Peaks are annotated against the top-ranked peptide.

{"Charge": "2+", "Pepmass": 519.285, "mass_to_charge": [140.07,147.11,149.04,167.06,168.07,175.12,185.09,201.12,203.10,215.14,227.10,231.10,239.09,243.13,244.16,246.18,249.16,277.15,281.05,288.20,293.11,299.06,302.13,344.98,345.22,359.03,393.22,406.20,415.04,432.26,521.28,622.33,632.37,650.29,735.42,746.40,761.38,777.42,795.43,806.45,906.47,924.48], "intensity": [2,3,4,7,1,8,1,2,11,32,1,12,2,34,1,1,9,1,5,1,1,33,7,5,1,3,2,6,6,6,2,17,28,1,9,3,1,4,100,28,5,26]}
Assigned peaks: 175.12 = y1+ | 201.12 = int. LS | 215.14 = a2+ | 243.13 = b2+ | 249.16 = int. YL-CO | 277.15 = int. YL | 293.11 = int. EY | 345.22 = y3+ | 406.20 = b3+ | 432.26 = y4+ | 632.37 = y6+ | 777.42 = y7-H2O+ | 795.43 = y7+ | 906.47 = y8-H2O+ | 924.48 = y8+
Assignment: IEYLSSAVR, near certain, 99%
Elemental formula: C46H76N12O15; Theoretical neutral mass: 1036.5553 Da; Explained intensity: 61%; Bond coverage: 6 of 8; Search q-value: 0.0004; Source protein: GTP-binding protein 8 (Gtpbp8, Q9CY28)

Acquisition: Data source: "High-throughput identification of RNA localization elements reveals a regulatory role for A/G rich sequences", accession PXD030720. The sample analysed here came from Mus musculus. Sample details: material: RNA pull-down eluate from differentiated neuronal cell lysate; extract: desthiobiotinylated RNA affinity purification. The enzyme used for digestion was trypsin. The mass spectrometer was Q Exactive HF. Fragment m/z values are singly charged equivalents where a charge could be assigned, and as recorded otherwise.